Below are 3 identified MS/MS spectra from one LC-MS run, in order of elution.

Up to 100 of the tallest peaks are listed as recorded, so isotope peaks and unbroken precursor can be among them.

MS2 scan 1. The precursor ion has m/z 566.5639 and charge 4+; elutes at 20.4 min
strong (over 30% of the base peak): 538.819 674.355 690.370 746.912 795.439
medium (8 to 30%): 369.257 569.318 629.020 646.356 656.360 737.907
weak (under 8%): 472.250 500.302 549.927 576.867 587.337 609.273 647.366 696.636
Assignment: RVIMSSPLSTDLRQKYNVR, probability 90%
Monoisotopic mass: 2262.2267 Da | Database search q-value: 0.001 | Protein's organism: Arabidopsis thaliana | Neutral mass: 2262.226 Da
Annotated peaks: b_3+ (369.26); b_4+ (500.30); y_8++ (538.82); b_5-H2O+ (569.32); b_5+ (587.34); b_6-H2O+ (656.36); b_6+ (674.36); y_11++ (690.37); y_12-H2O++ (737.91); y_12++ (746.91); y_13++ (795.44)

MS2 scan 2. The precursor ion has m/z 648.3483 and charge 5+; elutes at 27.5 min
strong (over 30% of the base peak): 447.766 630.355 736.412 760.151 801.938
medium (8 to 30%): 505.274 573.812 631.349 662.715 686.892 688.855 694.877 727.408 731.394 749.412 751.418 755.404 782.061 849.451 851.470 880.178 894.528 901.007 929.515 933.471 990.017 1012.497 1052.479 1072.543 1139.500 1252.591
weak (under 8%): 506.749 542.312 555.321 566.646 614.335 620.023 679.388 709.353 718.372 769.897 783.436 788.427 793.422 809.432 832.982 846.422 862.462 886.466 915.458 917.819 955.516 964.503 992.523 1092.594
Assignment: SLDFGERNGYLKGVVTEIIHDPGRGAPLAR, probability 90%
Monoisotopic mass: 3236.7054 Da | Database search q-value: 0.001 | Neutral mass: 3236.705 Da
Annotated peaks: y_9++ (447.77); y_10++ (505.27); y_11++ (573.81); y_18+++ (620.02); y_12++ (630.36); y_19+++ (662.72); y_13++ (686.89); y_14++ (751.42); b_21+++ (782.06); y_15-NH3++ (793.42); y_15++ (801.94); b_15-H2O++ (809.43); y_16++ (851.47); y_9+ (894.53); y_17++ (901.01); y_18++ (929.52); b_17++ (933.47); b_18++ (990.02); y_10-NH3+ (992.52); b_10+ (1139.50); b_11+ (1252.59)

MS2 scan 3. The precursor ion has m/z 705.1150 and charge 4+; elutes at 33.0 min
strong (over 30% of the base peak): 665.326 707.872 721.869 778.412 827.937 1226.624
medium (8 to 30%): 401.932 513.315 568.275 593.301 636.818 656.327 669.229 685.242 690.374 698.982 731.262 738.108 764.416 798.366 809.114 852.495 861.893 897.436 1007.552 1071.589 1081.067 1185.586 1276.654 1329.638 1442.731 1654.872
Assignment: LRKDPLESMDSGILVTEKFYEVFT, probability 90%
Monoisotopic mass: 2816.4306 Da | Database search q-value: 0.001 | Neutral mass: 2816.431 Da
Annotated peaks: b_4+ (513.32); int. EKFY (568.28); b_10++ (593.30); b_11++ (636.82); b_12-H2O++ (656.33); b_12++ (665.33); b_13++ (721.87); y_13-H2O++ (764.42); b_14++ (778.41); b_15++ (827.94); b_7+ (852.50); b_10+ (1185.59); b_21++ (1226.62); b_12+ (1329.64); b_13+ (1442.73); b_15+ (1654.87)

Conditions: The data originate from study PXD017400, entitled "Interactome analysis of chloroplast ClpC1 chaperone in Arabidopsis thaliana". The sample originates from Arabidopsis thaliana. Strep-Tactin XT affinity purification, SDS-PAGE, 6 gel slices per lane, in-gel trypsin digestion, nanoLC C18 100 min gradient, Q Exactive data-dependent MS/MS. The sample: material: rosette leaf, StrepTactin affinity eluate. The digest was prepared with trypsin. The experiment used Q Exactive as its mass spectrometer.